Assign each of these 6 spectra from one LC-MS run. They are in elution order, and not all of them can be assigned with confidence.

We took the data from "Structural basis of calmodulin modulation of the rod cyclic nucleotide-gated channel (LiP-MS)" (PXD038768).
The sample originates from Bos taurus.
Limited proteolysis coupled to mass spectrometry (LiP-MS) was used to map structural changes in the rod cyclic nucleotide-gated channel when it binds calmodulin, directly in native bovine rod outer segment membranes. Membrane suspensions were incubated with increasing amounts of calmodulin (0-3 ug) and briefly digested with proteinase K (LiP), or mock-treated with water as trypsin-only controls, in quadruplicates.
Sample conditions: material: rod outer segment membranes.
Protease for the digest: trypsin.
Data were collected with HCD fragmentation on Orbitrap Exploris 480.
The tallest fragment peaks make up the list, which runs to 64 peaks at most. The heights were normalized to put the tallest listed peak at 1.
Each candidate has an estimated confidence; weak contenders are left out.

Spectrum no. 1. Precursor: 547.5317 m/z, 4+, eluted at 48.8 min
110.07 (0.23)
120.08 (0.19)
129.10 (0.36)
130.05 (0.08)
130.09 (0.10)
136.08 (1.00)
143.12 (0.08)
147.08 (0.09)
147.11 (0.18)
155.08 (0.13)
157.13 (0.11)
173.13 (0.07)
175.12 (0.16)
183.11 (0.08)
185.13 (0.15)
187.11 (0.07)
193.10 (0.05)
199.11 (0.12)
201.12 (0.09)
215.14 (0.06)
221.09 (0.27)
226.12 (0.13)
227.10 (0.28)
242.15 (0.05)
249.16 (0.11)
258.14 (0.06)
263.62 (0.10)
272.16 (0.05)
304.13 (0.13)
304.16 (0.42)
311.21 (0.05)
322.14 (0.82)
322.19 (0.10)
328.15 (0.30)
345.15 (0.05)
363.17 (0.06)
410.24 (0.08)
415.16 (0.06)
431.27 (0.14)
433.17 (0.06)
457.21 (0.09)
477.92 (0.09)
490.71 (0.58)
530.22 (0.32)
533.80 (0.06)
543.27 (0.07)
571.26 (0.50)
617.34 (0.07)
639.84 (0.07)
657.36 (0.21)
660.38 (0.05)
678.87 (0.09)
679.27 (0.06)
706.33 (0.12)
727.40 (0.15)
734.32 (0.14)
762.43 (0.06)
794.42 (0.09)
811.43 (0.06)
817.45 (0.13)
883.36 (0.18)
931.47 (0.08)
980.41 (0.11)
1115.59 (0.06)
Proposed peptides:
1. [Carbamidomethyl]-RDQNYPGAIAIHHPNVAEK - moderate
2. RD[Carbamidomethyl]QNYPGAIAIHHPNVAEK - very weak
Labelled peaks, taking the likeliest candidate:
110.07 (0.23) (imm H)
120.08 (0.19) (?)
129.10 (0.36) (y1-H2O)
130.05 (0.08) (?)
130.09 (0.10) (y1-NH3)
136.08 (1.00) (imm Y)
143.12 (0.08) (?)
147.08 (0.09) (?)
147.11 (0.18) (y1)
155.08 (0.13) (?)
157.13 (0.11) (?)
173.13 (0.07) (?)
175.12 (0.16) (?)
183.11 (0.08) (?)
185.13 (0.15) (?)
187.11 (0.07) (?)
193.10 (0.05) (?)
199.11 (0.12) (?)
201.12 (0.09) (?)
215.14 (0.06) (?)
221.09 (0.27) (?)
226.12 (0.13) (PGA internal)
227.10 (0.28) (?)
242.15 (0.05) (GAI internal)
249.16 (0.11) (?)
258.14 (0.06) (y2-H2O)
263.62 (0.10) (?)
272.16 (0.05) (?)
304.13 (0.13) (?)
304.16 (0.42) (?)
311.21 (0.05) (?)
322.14 (0.82) (?)
322.19 (0.10) (AIH internal)
328.15 (0.30) (?)
345.15 (0.05) (?)
363.17 (0.06) (?)
410.24 (0.08) (PGAIA internal)
415.16 (0.06) (?)
431.27 (0.14) (?)
433.17 (0.06) (?)
457.21 (0.09) (b3)
477.92 (0.09) (?)
490.71 (0.58) (?)
530.22 (0.32) (?)
533.80 (0.06) (?)
543.27 (0.07) (a4)
571.26 (0.50) (b4)
617.34 (0.07) (?)
639.84 (0.07) (?)
657.36 (0.21) (y6)
660.38 (0.05) (?)
678.87 (0.09) (y13++)
679.27 (0.06) (?)
706.33 (0.12) (a5)
727.40 (0.15) (y14++)
734.32 (0.14) (b5)
762.43 (0.06) (?)
794.42 (0.09) (y7)
811.43 (0.06) (?)
817.45 (0.13) (?)
883.36 (0.18) (?)
931.47 (0.08) (y8)
980.41 (0.11) (?)
1115.59 (0.06) (y10)

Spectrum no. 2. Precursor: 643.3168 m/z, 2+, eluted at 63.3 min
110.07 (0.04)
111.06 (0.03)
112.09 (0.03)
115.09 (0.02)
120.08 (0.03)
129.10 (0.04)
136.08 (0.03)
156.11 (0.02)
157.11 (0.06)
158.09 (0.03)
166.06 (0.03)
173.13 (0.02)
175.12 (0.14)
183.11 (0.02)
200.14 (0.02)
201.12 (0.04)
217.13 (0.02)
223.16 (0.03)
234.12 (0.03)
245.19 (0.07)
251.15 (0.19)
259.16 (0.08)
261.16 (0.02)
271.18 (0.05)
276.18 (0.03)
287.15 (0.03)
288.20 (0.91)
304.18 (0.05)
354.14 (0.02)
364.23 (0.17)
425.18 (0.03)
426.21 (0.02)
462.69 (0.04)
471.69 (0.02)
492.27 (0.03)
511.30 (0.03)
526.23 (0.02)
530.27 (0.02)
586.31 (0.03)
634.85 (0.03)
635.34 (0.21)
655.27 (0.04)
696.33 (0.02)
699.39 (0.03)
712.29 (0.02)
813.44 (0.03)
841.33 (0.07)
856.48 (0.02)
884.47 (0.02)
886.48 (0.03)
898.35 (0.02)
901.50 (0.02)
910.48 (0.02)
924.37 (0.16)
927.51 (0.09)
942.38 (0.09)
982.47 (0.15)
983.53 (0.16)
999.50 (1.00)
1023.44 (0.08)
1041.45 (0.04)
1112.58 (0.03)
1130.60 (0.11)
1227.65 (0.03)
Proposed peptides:
1. SEHATEGETVIL - strong
Formula: C54H88N14O22; Calculated monoisotopic mass: 1284.6198 Da; Precursor mass error: -0.6 ppm; From protein: Basigin (BSG, A0AAA9SSZ2); Residues the ladder does not order: S1-H3
Labelled peaks:
110.07 (0.04) (imm H)
111.06 (0.03) (?)
112.09 (0.03) (?)
115.09 (0.02) (?)
120.08 (0.03) (?)
129.10 (0.04) (?)
136.08 (0.03) (?)
156.11 (0.02) (?)
157.11 (0.06) (?)
158.09 (0.03) (?)
166.06 (0.03) (?)
173.13 (0.02) (?)
175.12 (0.14) (?)
183.11 (0.02) (?)
200.14 (0.02) (?)
201.12 (0.04) (?)
217.13 (0.02) (?)
223.16 (0.03) (?)
234.12 (0.03) (?)
245.19 (0.07) (y2)
251.15 (0.19) (?)
259.16 (0.08) (?)
261.16 (0.02) (?)
271.18 (0.05) (?)
276.18 (0.03) (?)
287.15 (0.03) (?)
288.20 (0.91) (?)
304.18 (0.05) (?)
354.14 (0.02) (b3)
364.23 (0.17) (?)
425.18 (0.03) (b4)
426.21 (0.02) (?)
462.69 (0.04) (b9-H2O++)
471.69 (0.02) (b9++)
492.27 (0.03) (?)
511.30 (0.03) (?)
526.23 (0.02) (b5)
530.27 (0.02) (?)
586.31 (0.03) (?)
634.85 (0.03) (?)
635.34 (0.21) (?)
655.27 (0.04) (b6)
696.33 (0.02) (?)
699.39 (0.03) (?)
712.29 (0.02) (b7)
813.44 (0.03) (?)
841.33 (0.07) (b8)
856.48 (0.02) (?)
884.47 (0.02) (?)
886.48 (0.03) (?)
898.35 (0.02) (?)
901.50 (0.02) (?)
910.48 (0.02) (?)
924.37 (0.16) (b9-H2O)
927.51 (0.09) (?)
942.38 (0.09) (b9)
982.47 (0.15) (?)
983.53 (0.16) (?)
999.50 (1.00) (?)
1023.44 (0.08) (b10-H2O)
1041.45 (0.04) (b10)
1112.58 (0.03) (?)
1130.60 (0.11) (?)
1227.65 (0.03) (?)

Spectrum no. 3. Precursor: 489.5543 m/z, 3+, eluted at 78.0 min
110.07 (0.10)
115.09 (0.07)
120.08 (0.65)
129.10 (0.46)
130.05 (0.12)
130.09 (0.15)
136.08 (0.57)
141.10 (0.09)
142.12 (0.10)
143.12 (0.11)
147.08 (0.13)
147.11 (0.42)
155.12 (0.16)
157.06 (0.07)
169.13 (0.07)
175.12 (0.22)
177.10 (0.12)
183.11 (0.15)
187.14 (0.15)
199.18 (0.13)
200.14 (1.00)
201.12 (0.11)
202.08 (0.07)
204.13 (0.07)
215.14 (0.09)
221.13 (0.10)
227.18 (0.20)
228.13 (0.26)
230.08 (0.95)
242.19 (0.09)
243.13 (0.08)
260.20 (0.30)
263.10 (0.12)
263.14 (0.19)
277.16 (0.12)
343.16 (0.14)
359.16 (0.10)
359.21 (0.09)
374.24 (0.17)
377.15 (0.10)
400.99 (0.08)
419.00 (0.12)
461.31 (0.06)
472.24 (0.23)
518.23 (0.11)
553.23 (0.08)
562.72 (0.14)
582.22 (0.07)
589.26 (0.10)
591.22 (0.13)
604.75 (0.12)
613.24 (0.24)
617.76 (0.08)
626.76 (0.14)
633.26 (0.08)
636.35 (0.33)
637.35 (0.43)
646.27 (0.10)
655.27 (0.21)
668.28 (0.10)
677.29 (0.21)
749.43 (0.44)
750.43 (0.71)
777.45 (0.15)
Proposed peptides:
1. LTFDTTFSPNTGK and a calcium ion in place of two protons (+37.947 Da), position not fixed by the fragments - weak
Labelled peaks:
110.07 (0.10) (?)
115.09 (0.07) (?)
120.08 (0.65) (imm F)
129.10 (0.46) (y1-H2O)
130.05 (0.12) (?)
130.09 (0.15) (y1-NH3)
136.08 (0.57) (?)
141.10 (0.09) (?)
142.12 (0.10) (?)
143.12 (0.11) (?)
147.08 (0.13) (?)
147.11 (0.42) (y1)
155.12 (0.16) (?)
157.06 (0.07) (?)
169.13 (0.07) (?)
175.12 (0.22) (?)
177.10 (0.12) (?)
183.11 (0.15) (?)
187.14 (0.15) (a2)
199.18 (0.13) (?)
200.14 (1.00) (?)
201.12 (0.11) (?)
202.08 (0.07) (?)
204.13 (0.07) (y2)
215.14 (0.09) (b2)
221.13 (0.10) (?)
227.18 (0.20) (?)
228.13 (0.26) (?)
230.08 (0.95) (?)
242.19 (0.09) (?)
243.13 (0.08) (?)
260.20 (0.30) (?)
263.10 (0.12) (?)
263.14 (0.19) (?)
277.16 (0.12) (?)
343.16 (0.14) (?)
359.16 (0.10) (?)
359.21 (0.09) (?)
374.24 (0.17) (?)
377.15 (0.10) (?)
400.99 (0.08) (?)
419.00 (0.12) (?)
461.31 (0.06) (?)
472.24 (0.23) (?)
518.23 (0.11) (?)
553.23 (0.08) (y10++)
562.72 (0.14) (?)
582.22 (0.07) (?)
589.26 (0.10) (?)
591.22 (0.13) (?)
604.75 (0.12) (?)
613.24 (0.24) (?)
617.76 (0.08) (y11-H2O++)
626.76 (0.14) (y11++)
633.26 (0.08) (?)
636.35 (0.33) (?)
637.35 (0.43) (?)
646.27 (0.10) (?)
655.27 (0.21) (?)
668.28 (0.10) (y12-H2O++)
677.29 (0.21) (y12++)
749.43 (0.44) (?)
750.43 (0.71) (?)
777.45 (0.15) (?)

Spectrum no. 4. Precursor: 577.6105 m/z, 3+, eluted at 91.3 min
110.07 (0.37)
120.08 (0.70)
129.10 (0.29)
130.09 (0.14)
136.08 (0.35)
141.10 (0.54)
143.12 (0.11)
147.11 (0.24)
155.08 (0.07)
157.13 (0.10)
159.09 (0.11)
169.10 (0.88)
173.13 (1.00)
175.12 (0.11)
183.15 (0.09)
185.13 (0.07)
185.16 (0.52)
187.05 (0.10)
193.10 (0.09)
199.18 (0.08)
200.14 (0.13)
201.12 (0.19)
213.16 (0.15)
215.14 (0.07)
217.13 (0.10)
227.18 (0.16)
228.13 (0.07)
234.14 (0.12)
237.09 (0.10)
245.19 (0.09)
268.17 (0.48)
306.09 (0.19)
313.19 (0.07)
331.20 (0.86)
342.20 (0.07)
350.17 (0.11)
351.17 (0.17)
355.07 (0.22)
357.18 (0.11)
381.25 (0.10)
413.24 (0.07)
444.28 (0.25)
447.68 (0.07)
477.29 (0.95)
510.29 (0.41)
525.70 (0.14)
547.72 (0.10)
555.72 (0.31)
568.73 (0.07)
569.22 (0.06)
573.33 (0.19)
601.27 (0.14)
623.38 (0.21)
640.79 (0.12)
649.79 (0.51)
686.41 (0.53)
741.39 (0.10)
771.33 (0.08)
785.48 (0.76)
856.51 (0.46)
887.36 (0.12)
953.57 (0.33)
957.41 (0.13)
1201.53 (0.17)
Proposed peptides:
1. LVGYPPFWDEDQHK - strong
Formula: C82H111N19O23; Calculated monoisotopic mass: 1729.8100 Da; Precursor mass error: -0.2 ppm; Residues the ladder does not order: L1-V2, G3-Y4, P6-F7, D9-H13
Labelled peaks:
110.07 (0.37) (imm H)
120.08 (0.70) (imm F)
129.10 (0.29) (y1-H2O)
130.09 (0.14) (y1-NH3)
136.08 (0.35) (imm Y)
141.10 (0.54) (?)
143.12 (0.11) (?)
147.11 (0.24) (y1)
155.08 (0.07) (?)
157.13 (0.10) (?)
159.09 (0.11) (imm W)
169.10 (0.88) (?)
173.13 (1.00) (?)
175.12 (0.11) (?)
183.15 (0.09) (?)
185.13 (0.07) (?)
185.16 (0.52) (a2)
187.05 (0.10) (?)
193.10 (0.09) (?)
199.18 (0.08) (?)
200.14 (0.13) (?)
201.12 (0.19) (?)
213.16 (0.15) (b2)
215.14 (0.07) (?)
217.13 (0.10) (?)
227.18 (0.16) (?)
228.13 (0.07) (?)
234.14 (0.12) (?)
237.09 (0.10) (?)
245.19 (0.09) (?)
268.17 (0.48) (?)
306.09 (0.19) (?)
313.19 (0.07) (?)
331.20 (0.86) (?)
342.20 (0.07) (?)
350.17 (0.11) (?)
351.17 (0.17) (?)
355.07 (0.22) (?)
357.18 (0.11) (?)
381.25 (0.10) (?)
413.24 (0.07) (?)
444.28 (0.25) (?)
447.68 (0.07) (?)
477.29 (0.95) (?)
510.29 (0.41) (?)
525.70 (0.14) (?)
547.72 (0.10) (?)
555.72 (0.31) (?)
568.73 (0.07) (?)
569.22 (0.06) (?)
573.33 (0.19) (?)
601.27 (0.14) (y9++)
623.38 (0.21) (?)
640.79 (0.12) (y10-H2O++)
649.79 (0.51) (y10++)
686.41 (0.53) (?)
741.39 (0.10) (?)
771.33 (0.08) (y6)
785.48 (0.76) (?)
856.51 (0.46) (?)
887.36 (0.12) (?)
953.57 (0.33) (?)
957.41 (0.13) (y7)
1201.53 (0.17) (y9)

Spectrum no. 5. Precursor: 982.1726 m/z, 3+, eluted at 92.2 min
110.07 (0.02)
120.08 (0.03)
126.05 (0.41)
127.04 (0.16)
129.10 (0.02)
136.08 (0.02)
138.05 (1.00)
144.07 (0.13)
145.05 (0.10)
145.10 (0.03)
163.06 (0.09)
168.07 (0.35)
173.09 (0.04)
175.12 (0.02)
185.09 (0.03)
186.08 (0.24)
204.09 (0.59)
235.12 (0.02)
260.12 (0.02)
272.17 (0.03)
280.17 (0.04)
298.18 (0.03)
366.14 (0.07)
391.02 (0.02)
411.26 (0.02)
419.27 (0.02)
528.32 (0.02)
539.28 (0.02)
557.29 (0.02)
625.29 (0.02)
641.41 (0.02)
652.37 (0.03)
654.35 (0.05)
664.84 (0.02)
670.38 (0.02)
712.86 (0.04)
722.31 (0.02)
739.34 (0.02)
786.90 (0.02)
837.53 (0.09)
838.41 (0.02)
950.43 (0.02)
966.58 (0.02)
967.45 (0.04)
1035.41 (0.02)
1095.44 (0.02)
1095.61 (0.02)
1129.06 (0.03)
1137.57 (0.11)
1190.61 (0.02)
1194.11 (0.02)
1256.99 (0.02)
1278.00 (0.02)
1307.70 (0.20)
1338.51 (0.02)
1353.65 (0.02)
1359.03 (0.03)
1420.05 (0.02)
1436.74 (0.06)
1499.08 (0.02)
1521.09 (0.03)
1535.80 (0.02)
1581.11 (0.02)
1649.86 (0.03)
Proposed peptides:
1. TASPSLLPNENGINVEPDEEPVIQKPR at M+1 - very strong
Formula: C127H207N35O45; Calculated monoisotopic mass: 2942.4985 Da; From protein: Transmembrane protein 237 (TMEM237, E1BN97); Residues the ladder does not order: T1-A2, P4-L6, P8-I13, P17-D18, P21-V22, Q24-K25
Labelled peaks:
110.07 (0.02) (?)
120.08 (0.03) (?)
126.05 (0.41) (?)
127.04 (0.16) (?)
129.10 (0.02) (?)
136.08 (0.02) (?)
138.05 (1.00) (?)
144.07 (0.13) (?)
145.05 (0.10) (?)
145.10 (0.03) (a2)
163.06 (0.09) (?)
168.07 (0.35) (?)
173.09 (0.04) (b2)
175.12 (0.02) (y1)
185.09 (0.03) (?)
186.08 (0.24) (?)
204.09 (0.59) (?)
235.12 (0.02) (?)
260.12 (0.02) (b3)
272.17 (0.03) (y2)
280.17 (0.04) (?)
298.18 (0.03) (?)
366.14 (0.07) (?)
391.02 (0.02) (?)
411.26 (0.02) (?)
419.27 (0.02) (y7++)
528.32 (0.02) (y4)
539.28 (0.02) (b6-H2O)
557.29 (0.02) (b6)
625.29 (0.02) (?)
641.41 (0.02) (y5)
652.37 (0.03) (b7-H2O)
654.35 (0.05) (y11++)
664.84 (0.02) (?)
670.38 (0.02) (b7)
712.86 (0.04) (?)
722.31 (0.02) (?)
739.34 (0.02) (?)
786.90 (0.02) (?)
837.53 (0.09) (y7)
838.41 (0.02) (?)
950.43 (0.02) (?)
966.58 (0.02) (y8)
967.45 (0.04) (?)
1035.41 (0.02) (?)
1095.44 (0.02) (?)
1095.61 (0.02) (y9)
1129.06 (0.03) (y20-NH3++)
1137.57 (0.11) (y20++)
1190.61 (0.02) (?)
1194.11 (0.02) (y21++)
1256.99 (0.02) (?)
1278.00 (0.02) (?)
1307.70 (0.20) (y11)
1338.51 (0.02) (?)
1353.65 (0.02) (?)
1359.03 (0.03) (?)
1420.05 (0.02) (?)
1436.74 (0.06) (y12)
1499.08 (0.02) (?)
1521.09 (0.03) (?)
1535.80 (0.02) (y13)
1581.11 (0.02) (?)
1649.86 (0.03) (y14)

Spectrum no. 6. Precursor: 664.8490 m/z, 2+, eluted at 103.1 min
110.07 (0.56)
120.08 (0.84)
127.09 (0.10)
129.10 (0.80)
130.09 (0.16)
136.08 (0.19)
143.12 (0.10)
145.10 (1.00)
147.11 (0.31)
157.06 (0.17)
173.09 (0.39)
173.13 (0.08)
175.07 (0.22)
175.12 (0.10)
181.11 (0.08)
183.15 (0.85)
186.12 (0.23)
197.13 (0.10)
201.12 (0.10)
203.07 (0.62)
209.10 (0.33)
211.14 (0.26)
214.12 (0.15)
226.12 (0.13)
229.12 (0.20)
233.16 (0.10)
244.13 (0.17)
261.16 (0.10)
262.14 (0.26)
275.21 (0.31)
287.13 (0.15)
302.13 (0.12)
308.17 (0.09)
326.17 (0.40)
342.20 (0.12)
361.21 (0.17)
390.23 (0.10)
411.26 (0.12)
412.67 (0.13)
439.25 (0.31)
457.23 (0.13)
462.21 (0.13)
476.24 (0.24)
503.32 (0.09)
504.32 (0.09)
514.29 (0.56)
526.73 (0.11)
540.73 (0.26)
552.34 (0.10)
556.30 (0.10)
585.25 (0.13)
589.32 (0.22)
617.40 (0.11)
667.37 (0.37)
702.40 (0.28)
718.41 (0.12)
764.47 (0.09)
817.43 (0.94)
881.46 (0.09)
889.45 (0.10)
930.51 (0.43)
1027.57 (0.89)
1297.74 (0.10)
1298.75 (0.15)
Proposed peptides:
1. SDVPIDLLDVDK - very strong
Formula: C58H97N13O22; Calculated monoisotopic mass: 1327.6871 Da; Precursor mass error: -2.8 ppm; From protein: Bardet-Biedl syndrome 7 protein homolog (BBS7, F1MB52); Residues the ladder does not order: S1-D2
Labelled peaks:
110.07 (0.56) (?)
120.08 (0.84) (?)
127.09 (0.10) (?)
129.10 (0.80) (y1-H2O)
130.09 (0.16) (y1-NH3)
136.08 (0.19) (?)
143.12 (0.10) (?)
145.10 (1.00) (?)
147.11 (0.31) (y1)
157.06 (0.17) (?)
173.09 (0.39) (?)
173.13 (0.08) (?)
175.07 (0.22) (a2)
175.12 (0.10) (?)
181.11 (0.08) (?)
183.15 (0.85) (?)
186.12 (0.23) (?)
197.13 (0.10) (?)
201.12 (0.10) (?)
203.07 (0.62) (b2)
209.10 (0.33) (?)
211.14 (0.26) (?)
214.12 (0.15) (?)
226.12 (0.13) (?)
229.12 (0.20) (?)
233.16 (0.10) (?)
244.13 (0.17) (y2-H2O)
261.16 (0.10) (?)
262.14 (0.26) (y2)
275.21 (0.31) (?)
287.13 (0.15) (?)
302.13 (0.12) (b3)
308.17 (0.09) (?)
326.17 (0.40) (PID internal)
342.20 (0.12) (IDL internal)
361.21 (0.17) (y3)
390.23 (0.10) (?)
411.26 (0.12) (?)
412.67 (0.13) (?)
439.25 (0.31) (PIDL internal)
457.23 (0.13) (DLLD internal)
462.21 (0.13) (?)
476.24 (0.24) (y4)
503.32 (0.09) (?)
504.32 (0.09) (?)
514.29 (0.56) (y9++)
526.73 (0.11) (?)
540.73 (0.26) (?)
552.34 (0.10) (PIDLL internal)
556.30 (0.10) (?)
585.25 (0.13) (?)
589.32 (0.22) (y5)
617.40 (0.11) (?)
667.37 (0.37) (PIDLLD internal)
702.40 (0.28) (y6)
718.41 (0.12) (?)
764.47 (0.09) (?)
817.43 (0.94) (y7)
881.46 (0.09) (?)
889.45 (0.10) (?)
930.51 (0.43) (y8)
1027.57 (0.89) (y9)
1297.74 (0.10) (?)
1298.75 (0.15) (?)